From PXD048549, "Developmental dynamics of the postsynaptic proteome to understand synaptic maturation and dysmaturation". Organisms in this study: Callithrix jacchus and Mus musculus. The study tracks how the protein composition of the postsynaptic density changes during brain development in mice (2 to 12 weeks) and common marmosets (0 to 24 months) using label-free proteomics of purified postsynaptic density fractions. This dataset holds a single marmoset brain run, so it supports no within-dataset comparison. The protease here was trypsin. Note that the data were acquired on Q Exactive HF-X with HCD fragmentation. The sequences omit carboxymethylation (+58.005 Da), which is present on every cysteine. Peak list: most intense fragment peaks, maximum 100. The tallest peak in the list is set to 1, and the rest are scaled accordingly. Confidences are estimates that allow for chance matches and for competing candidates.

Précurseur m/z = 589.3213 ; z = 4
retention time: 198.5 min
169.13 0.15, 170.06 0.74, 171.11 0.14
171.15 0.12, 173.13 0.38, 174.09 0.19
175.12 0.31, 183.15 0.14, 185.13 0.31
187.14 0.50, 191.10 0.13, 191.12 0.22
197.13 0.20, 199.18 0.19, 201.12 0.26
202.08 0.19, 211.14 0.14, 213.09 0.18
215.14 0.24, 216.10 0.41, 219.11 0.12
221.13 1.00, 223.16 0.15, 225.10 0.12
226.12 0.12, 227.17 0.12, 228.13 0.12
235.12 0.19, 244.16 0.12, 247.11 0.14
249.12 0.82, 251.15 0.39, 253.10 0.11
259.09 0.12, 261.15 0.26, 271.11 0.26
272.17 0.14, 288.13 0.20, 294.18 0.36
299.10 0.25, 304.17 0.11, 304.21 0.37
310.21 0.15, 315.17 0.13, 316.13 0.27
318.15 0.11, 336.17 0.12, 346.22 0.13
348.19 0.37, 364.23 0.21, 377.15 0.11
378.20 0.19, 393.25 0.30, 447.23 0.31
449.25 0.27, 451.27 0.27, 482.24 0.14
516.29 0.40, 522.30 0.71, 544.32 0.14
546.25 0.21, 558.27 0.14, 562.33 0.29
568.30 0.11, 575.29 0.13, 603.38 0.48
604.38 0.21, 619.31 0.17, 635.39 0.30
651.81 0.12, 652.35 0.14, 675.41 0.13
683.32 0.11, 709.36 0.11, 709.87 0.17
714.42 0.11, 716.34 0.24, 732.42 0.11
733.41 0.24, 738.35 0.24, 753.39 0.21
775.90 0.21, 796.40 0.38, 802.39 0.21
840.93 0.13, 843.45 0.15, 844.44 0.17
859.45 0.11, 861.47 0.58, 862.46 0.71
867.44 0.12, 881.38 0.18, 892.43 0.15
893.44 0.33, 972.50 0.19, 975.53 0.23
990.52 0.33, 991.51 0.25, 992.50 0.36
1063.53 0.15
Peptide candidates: {"TPHLILSSSSQRPVIYQWNK": "90%"}
Modified residues: none
Molecular formula: C107H168N30O30
Explained intensity: 11%
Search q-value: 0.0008
Protein: Leucine-rich glioma-inactivated protein 1 (LGI1, A0A2R8MNW8)
Protein's organism: Callithrix jacchus
Order not shown by the fragments: T1-H3, S10-I15, N19-K20
Annotation: a2 at 171.11; y2 at 261.15; b3-H2O at 318.15; b3 at 336.17; y3 at 447.23; b4 at 449.25; b5-H2O at 544.32; y4-NH3 at 558.27; b5 at 562.33; y4 at 575.29; b6 at 675.41; y11++ at 709.87; y5 at 738.35; y12++ at 753.39